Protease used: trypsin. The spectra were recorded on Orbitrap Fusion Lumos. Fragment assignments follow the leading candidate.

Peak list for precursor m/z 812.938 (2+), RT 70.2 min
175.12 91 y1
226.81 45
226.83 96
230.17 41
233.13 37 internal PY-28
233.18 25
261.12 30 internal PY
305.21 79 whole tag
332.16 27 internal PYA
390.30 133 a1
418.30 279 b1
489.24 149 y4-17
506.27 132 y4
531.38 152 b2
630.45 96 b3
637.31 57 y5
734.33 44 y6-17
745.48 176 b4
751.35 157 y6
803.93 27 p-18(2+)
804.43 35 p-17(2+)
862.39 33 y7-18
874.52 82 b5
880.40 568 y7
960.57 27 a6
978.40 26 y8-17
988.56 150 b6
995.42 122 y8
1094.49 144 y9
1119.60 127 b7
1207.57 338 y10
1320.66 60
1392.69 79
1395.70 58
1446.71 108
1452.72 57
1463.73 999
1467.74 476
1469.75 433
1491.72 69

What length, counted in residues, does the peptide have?
Its length is 11 residues.

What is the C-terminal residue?
Arginine, i.e. R.

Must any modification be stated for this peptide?
Yes, this peptide has a TMTpro tag on the N-terminus.

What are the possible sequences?
1. [TMTpro]-ILVDENMPYAR [firm]

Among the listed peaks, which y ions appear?
y1, y4, y5, y6, y7, y8, y9 and y10.

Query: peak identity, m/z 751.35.
At m/z 751.35: y6, corresponding to the last 6 residues (NMPYAR), charge 1+.